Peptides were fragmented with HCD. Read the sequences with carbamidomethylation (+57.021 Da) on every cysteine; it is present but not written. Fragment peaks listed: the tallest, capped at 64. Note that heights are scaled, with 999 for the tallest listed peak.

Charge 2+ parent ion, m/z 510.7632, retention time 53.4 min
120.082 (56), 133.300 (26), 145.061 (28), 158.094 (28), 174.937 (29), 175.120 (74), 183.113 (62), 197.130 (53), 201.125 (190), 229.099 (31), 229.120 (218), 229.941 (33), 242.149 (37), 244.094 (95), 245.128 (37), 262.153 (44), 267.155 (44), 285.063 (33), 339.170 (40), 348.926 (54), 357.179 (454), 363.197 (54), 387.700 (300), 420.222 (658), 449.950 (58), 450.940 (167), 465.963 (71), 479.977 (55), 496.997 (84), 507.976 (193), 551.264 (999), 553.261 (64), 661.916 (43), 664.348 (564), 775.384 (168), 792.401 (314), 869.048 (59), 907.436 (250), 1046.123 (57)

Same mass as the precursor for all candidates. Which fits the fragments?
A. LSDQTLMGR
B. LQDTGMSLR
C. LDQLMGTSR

LDQLMGTSR, listed as C. Number of matched b and y ions: 3 for A, 5 for B and 10 for C.

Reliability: 99%
Matched peaks: 158.094 y1-NH3, 175.120 y1, 201.125 a2, 229.120 b2, 242.149 int(QL), 244.094 int(DQ), 245.128 y2-NH3, 262.153 y2, 339.170 b3-H2O, 357.179 b3, 363.197 y3, 387.700 y7-H2O 2+, 420.222 y4, 551.264 y5, 664.348 y6, 775.384 y7-NH3, 792.401 y7, 907.436 y8